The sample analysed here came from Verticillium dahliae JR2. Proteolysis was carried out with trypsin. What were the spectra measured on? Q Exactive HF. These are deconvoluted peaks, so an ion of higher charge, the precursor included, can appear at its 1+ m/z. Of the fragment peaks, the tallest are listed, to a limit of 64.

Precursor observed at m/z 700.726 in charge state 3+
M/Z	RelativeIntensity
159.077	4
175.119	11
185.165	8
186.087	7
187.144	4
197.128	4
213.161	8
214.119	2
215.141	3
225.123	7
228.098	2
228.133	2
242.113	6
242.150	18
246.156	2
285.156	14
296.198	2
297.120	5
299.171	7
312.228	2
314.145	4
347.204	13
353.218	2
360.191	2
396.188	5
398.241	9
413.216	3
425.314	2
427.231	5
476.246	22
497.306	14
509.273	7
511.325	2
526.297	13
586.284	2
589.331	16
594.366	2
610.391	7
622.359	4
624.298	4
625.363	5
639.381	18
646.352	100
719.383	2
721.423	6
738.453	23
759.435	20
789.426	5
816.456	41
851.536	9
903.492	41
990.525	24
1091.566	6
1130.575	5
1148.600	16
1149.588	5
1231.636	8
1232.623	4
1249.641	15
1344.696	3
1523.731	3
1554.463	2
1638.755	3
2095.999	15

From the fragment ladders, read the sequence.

The precursor, m/z 700.726 with charge state 3+, has neutral mass 2099.156 Da.

y series, C-terminal residue first, counted from water plus a proton (19.018):
y1 175.119: +156.101 = R
y2 246.156: +71.037 = A
y3 347.204: +101.048 = T
y4 476.246: +129.042 = E
y5 589.331: +113.085 = L/I
y6 646.352: +57.021 = G
y7 759.435: +113.083 = L/I
y8 816.456: +57.021 = G
y9 903.492: +87.036 = S
y10 990.525: +87.033 = S
y11 1091.566: +101.041 = T
y12 1148.600: +57.034 = G
y13 1249.641: +101.041 = T
MH+ minus the last y ion: 850.52 = a gap that this step does not resolve

From the N-terminus, the b series, with one proton (1.007) as its origin:
b2 242.150: +241.143 = tentatively L/I + Q, order unknown
b3 299.171: +57.021 = G
b4 427.231: +128.060 = Q
b5 526.297: +99.066 = V
b6 639.381: +113.084 = L/I
b7 738.453: +99.072 = V
b8 851.536: +113.083 = L/I

Combined: {241.143}GQVLVLTGTSSGLGLETAR. These steps give only the mass of each gap. L is written for L/I.

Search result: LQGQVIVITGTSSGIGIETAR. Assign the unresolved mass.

LQ accounts for the 241.143 gap (calc. 241.143).
Whole peptide: calculated 2099.159 Da, measured 2099.156.

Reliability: 99%
Annotated peaks:
175.119	y1
246.156	y2
347.204	y3
476.246	y4
589.331	y5
646.352	y6
759.435	y7
816.456	y8
903.492	y9
990.525	y10
1091.566	y11
1148.600	y12
1249.641	y13
242.150	b2
299.171	b3
427.231	b4
526.297	b5
639.381	b6
738.453	b7
851.536	b8
1130.575	y12-18
1231.636	y13-18
1232.623	y13-17
1344.696	y14-18
225.123	b2-17
509.273	b5-17
622.359	b6-17
721.423	b7-17
159.077	int. TG
185.165	int. VI-28
186.087	int. QG
187.144	int. IT-28
197.128	int. IT-18
213.161	int. VI
215.141	int. IT
228.133	int. QV
285.156	int. GQV
312.228	int. VIV
314.145	int. QGQ
398.241	int. GQVI
413.216	int. QGQV
425.314	int. VIVI